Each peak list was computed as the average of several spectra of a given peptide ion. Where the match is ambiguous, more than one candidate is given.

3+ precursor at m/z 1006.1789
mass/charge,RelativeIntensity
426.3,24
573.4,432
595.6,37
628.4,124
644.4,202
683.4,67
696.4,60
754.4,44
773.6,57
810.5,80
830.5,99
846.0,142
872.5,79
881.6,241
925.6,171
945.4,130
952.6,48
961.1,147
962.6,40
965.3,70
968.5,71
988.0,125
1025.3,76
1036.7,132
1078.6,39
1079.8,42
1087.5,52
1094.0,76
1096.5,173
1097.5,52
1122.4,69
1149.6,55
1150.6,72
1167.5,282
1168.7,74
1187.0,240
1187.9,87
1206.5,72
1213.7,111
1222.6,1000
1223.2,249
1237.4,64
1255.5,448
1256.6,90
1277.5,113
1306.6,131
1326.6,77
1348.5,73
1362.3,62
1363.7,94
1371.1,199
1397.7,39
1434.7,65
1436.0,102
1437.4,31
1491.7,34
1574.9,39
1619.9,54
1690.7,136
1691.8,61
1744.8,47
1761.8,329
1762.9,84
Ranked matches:
1. ELLLNIGSGAGAAPVAGGAAAPAAADGEAPAEEK (confidence 0.99)
Calculated mass: 3015.5149 Da; Intensity explained: 82%; Species: Schizosaccharomyces pombe
Assigned peaks: y5 573.4, y6 644.4, y8 830.5, y9 945.4, y11 1087.5, y13 1255.5, y13^2 628.4, y14 1326.6, y15 1397.7, y21^2 925.6, y22^2 961.1, b6 696.4, b10 968.5, b12 1096.5, b13 1167.5, b15 1363.7, b16 1434.7, b17 1491.7, b19 1619.9, b19^2 810.5, b20 1690.7, b20^2 846.0, b21 1761.8, b21^2 881.6, b25^2 1036.7, b26^2 1094.0, b28^2 1187.0, b29^2 1222.6, b31^2 1306.6, b32^2 1371.1, y13-18 1237.4, y17-18^2 754.4, b12-18 1078.6, b13-18 1149.6, b13-17 1150.6, b21-18^2 872.5, b29-18^2 1213.7, b32-18^2 1362.3, b33^2 or y33-17^2 1436.0, b12 13C 1097.5, b13 13C 1168.7, y13 13C 1256.6, b20 13C 1691.8, b21 13C 1762.9

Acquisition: Sample origin: Schizosaccharomyces pombe. Fragmentation by CID. Fragment masses are of low resolution, good to about 0.5 m/z.